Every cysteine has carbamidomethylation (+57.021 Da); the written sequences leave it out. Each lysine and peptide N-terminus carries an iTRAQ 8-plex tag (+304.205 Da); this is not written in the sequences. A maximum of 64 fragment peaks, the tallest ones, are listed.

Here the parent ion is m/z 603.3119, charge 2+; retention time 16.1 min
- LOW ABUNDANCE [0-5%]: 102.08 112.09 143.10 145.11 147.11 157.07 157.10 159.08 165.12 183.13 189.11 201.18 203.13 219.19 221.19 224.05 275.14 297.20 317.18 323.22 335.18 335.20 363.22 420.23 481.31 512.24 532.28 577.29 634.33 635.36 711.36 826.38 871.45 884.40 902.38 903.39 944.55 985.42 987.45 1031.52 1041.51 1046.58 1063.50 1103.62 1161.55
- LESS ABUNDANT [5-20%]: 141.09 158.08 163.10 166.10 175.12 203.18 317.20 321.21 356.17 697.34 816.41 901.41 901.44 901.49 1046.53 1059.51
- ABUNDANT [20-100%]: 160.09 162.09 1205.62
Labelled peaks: 175.12 y1, 697.34 y6, 816.41 b5, 1031.52 b7, 826.38 y7-H2O, 481.31 a2, 1205.62 p, 112.09 imm R-NH3
Best candidate: GFSGYNTR - 0.90
Molecular formula: C46[13C]7H80N15[15N]O16; Calculated mass: 1204.6143 Da; Precursor error: -4.2 ppm; Intensity explained: 18%; Cleavages seen: 3 of 7; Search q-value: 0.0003; From protein: Isoamyl acetate-hydrolyzing esterase 1 homolog (Iah1, Q9DB29); Measured neutral mass: 1204.609 Da; Order not shown by the fragments: G1-F2, S3-Y5, N6-T7

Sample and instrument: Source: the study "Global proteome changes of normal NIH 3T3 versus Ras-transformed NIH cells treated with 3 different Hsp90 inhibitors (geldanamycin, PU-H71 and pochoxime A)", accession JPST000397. The analysed material came from Mus musculus. Conditions of this sample: material: cultured fibroblast cells; time: 24 h treatment; medium: DMEM with 10% fetal bovine serum; mixed in run: normal NIH-3T3 and Ras-transformed NIH-3T3 cells treated with vehicle (DMSO), geldanamycin, PU-H71 or pochoxime A. The proteins underwent trypsin digestion. Mass spectrometer: TripleTOF 5600.